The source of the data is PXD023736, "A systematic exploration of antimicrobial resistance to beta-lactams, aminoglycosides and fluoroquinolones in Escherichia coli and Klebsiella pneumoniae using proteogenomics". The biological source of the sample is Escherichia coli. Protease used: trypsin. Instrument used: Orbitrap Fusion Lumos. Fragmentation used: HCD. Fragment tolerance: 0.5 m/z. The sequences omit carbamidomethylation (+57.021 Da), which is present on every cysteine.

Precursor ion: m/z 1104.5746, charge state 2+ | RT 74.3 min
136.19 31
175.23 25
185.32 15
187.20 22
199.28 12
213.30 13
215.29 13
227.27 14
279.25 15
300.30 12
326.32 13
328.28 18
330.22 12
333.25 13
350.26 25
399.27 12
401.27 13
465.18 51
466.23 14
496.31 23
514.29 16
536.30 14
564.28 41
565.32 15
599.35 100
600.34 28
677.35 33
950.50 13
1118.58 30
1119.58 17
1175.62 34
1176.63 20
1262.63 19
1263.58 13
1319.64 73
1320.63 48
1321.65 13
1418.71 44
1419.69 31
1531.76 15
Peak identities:
mz,ion
175.23,y1
333.25,y3
496.31,y4
950.50,y10
1118.58,y12
1175.62,y13
1262.63,y14
1319.64,y15
1418.71,y16
1531.76,y17
187.20,b2
350.26,b3
465.18,b4
564.28,b5
677.35,b6
536.30,a5
136.19,immonium Y
466.23,b4 iso1
565.32,b5 iso1
1119.58,y12 iso1
1176.63,y13 iso1
1263.58,y14 iso1
1320.63,y15 iso1
1419.69,y16 iso1
Peptide matches:
- DAYDVLIVGSGPAGAAAAIYSAR [fairly high]
Modified residues: none
Elemental formula: C98H154N26O32
Bond coverage: 14 of 22
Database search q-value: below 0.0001
Order taken from the database: D1-A2, P12-A13, G14-I19, S21-A22